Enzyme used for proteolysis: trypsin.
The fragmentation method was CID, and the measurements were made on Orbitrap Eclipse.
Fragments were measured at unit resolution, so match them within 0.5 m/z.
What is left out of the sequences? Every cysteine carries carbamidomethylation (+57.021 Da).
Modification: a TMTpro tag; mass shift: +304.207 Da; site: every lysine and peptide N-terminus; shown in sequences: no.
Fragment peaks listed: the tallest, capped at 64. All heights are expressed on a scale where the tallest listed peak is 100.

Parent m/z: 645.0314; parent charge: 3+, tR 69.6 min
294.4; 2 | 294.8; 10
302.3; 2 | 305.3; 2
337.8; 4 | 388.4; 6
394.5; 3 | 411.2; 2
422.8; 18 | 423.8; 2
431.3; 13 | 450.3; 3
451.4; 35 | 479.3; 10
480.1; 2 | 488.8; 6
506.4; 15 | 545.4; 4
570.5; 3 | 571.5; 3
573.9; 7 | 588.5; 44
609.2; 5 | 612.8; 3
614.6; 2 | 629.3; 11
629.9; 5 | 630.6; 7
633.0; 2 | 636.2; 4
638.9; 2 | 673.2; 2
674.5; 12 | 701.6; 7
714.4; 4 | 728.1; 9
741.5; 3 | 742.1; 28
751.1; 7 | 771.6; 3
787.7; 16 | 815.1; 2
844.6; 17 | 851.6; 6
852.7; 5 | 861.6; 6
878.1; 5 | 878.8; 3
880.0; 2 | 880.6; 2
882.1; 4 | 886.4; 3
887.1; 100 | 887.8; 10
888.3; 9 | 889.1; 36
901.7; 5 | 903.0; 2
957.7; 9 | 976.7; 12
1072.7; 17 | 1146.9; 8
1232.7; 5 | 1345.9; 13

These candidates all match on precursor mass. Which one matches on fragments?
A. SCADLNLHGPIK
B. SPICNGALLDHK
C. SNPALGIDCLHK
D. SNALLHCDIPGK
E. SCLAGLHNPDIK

Candidate C.

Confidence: 99%
Matched peaks:
294.8 y2^2+
422.8 b6^2+
431.3 y4^2+
451.4 y1
479.3 b7^2+
506.4 b2
545.4 y6^2+
570.5 y2-H2O
571.5 y2-NH3
573.9 y7^2+
588.5 y2
630.6 y8^2+
674.5 b4
701.6 y3
742.1 b11^2+
771.6 y11^2+
787.7 b5
844.6 b6
861.6 y4
957.7 b7
976.7 y5
1072.7 b8 or y6-NH3
1146.9 y7
1232.7 b9
1345.9 b10